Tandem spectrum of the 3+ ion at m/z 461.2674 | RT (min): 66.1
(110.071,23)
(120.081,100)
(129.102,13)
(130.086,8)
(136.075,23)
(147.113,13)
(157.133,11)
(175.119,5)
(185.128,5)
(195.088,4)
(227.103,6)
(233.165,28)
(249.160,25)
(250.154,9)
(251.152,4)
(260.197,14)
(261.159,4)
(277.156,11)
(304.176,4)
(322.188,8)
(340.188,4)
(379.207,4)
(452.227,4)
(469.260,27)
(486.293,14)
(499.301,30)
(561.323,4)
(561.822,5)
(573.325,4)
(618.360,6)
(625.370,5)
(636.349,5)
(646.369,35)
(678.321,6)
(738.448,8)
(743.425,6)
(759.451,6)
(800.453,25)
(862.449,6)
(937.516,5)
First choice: FLALHGGLSPELK
Assignment confidence: very high, 99%
Other contenders: n/a
Chemical formula: C65H104N16O17
Mass error: +2.8 ppm
Cleavages seen: 8 of 12
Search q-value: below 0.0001
Protein match: Serine/threonine-protein phosphatase (TGME49_311310, A0A125YWN8)
Location: 192-204
Species: Toxoplasma gondii
Fragment annotation: 147.113 y1, 260.197 y2, 486.293 y4, 573.325 y5, 743.425 y7, 800.453 y8, 937.516 y9, 469.260 y9++, 561.323 y11++, 261.159 b2, 129.102 y1-H2O, 130.086 y1-NH3, 233.165 a2, 157.133 LA-CO internal, 185.128 LA internal, 195.088 HG internal, 227.103 PE internal, 251.152 LH internal, 322.188 ALH internal, 340.188 PEL internal, 379.207 ALHG internal, 110.071 H immonium, 120.081 F immonium, 561.822 y11++ iso1

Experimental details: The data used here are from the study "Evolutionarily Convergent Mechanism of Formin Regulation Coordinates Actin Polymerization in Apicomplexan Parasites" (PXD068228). The biological material was derived from Toxoplasma gondii ME49. Experimental condition: strain: ME49; extract: in-gel tryptic digest. The digest was prepared with trypsin. Recorded on Orbitrap Eclipse.